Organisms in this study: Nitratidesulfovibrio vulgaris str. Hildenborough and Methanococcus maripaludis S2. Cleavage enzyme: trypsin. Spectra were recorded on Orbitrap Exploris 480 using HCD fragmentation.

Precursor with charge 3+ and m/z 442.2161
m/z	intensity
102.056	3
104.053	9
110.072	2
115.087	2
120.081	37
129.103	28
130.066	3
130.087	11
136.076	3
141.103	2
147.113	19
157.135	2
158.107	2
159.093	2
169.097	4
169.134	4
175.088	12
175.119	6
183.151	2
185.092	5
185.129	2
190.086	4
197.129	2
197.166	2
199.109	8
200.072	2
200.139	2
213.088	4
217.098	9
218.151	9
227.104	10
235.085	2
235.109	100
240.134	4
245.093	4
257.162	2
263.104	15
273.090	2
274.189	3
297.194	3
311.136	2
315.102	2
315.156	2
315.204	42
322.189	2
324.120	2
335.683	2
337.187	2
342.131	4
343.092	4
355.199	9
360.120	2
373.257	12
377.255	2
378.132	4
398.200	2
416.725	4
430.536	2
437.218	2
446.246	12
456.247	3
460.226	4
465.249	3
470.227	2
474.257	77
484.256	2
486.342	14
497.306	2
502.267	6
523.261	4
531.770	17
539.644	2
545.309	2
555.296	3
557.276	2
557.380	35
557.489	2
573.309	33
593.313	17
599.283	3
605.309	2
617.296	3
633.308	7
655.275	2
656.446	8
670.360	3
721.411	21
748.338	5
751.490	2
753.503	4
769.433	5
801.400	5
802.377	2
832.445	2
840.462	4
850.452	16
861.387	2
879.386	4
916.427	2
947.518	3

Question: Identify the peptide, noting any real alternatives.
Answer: DFDPEKFMPAK
How sure: 0.99

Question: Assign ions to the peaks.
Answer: a2 235.109, y8²⁺ 474.257, y3 315.204, imm F 120.081, y1-H2O 129.103, y6 721.411, y1 147.113, y9²⁺ 531.770, y5 593.313, y7 850.452, b2 263.104, y4 446.246, y1-NH3 130.087, int. PE 227.104, int. PEK 355.199, imm M 104.053, y2 218.151, int. PE-CO 199.109, int. PEKFM 633.308, int. PEKF 502.267, int. DP-CO 185.092, b2-H2O 245.093, b3 378.132, y7-H2O²⁺ 416.725, b7 879.386, int. PA 169.097, int. DP 213.088, y9-NH3²⁺ 523.261, int. DPE 342.131, y8-H2O²⁺ 465.249, imm E 102.056, y3-H2O 297.194, int. DPEK 470.227, y7-H2O 832.445, b7-H2O 861.387, int. PA-CO 141.103, y3²⁺ 158.107, y2-H2O 200.139, y10²⁺ 605.309, int. DPE-H2O 324.120, b3-H2O 360.120, int. PEK-H2O 337.187